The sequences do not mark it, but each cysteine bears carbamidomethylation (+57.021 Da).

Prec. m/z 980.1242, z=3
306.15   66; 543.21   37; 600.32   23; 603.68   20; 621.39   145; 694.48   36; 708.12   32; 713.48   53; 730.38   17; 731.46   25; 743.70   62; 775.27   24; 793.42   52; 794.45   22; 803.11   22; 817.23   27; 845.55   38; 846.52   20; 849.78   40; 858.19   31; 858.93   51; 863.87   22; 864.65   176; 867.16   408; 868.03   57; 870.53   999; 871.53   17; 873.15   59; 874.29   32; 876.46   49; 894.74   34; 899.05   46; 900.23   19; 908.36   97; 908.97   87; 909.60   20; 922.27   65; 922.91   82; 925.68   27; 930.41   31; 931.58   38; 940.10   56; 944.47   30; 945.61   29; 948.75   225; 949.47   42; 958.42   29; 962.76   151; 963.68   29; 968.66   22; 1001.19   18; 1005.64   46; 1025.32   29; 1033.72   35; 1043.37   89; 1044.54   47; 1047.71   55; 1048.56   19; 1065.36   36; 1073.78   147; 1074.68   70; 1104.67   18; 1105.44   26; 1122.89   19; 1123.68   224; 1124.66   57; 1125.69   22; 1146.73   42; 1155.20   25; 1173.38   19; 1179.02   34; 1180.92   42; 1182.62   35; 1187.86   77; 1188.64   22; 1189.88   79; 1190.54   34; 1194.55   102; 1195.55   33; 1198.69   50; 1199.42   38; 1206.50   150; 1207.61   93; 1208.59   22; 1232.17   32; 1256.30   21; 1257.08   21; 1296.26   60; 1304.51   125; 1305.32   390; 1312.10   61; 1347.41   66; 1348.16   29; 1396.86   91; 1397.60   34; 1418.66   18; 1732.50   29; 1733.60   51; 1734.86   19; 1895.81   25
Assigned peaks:
y5	543.21
y7	731.46
y8	845.55
y11	1194.55
y13	1418.66
y16^2	867.16
y17	1895.81
y17^2	948.75
y19^2	1073.78
y22^2	1256.30
y23^2	1304.51
y23^3	870.53
b8	793.42
b9	930.41
b10	1043.37
b11	1206.50
b17^2	908.36
b19^2	1047.71
b21^2	1155.20
b22^2	1198.69
b26^2	1396.86
y9-H2O	958.42
y10-H2O	1105.44
b8-H2O	775.27
b8 isotope	794.45
y8 isotope	846.52
b10 isotope	1044.54
y11 isotope	1195.55
b11 isotope	1207.61
Match: SSGVPHEVHIYPGCSHAFMNTSPEAVK
P(correct): 0.99
Other candidates: none close
PTMs: only the fixed ones
Monoisotopic mass: 2937.3538 Da
Precursor neutral mass: 2937.351 Da
Residues the ladder does not order: S1-V4, H6-V8, P12-C14, S15-H16, F18-M19, P23-V26

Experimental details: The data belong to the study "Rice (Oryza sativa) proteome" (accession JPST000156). Origin (species): Oryza sativa. Tryptic digests of cultured rice cell proteins, optionally fractionated by SCX or IEF; nanoLC-MS/MS on an LTQ Orbitrap hybrid ion trap-orbitrap. Sample conditions: material: undifferentiated cultured cells; extract: tryptic digest. Enzyme: trypsin. Mass spectrometer used: LTQ Orbitrap. Expect fragment mass errors of up to 0.5 m/z.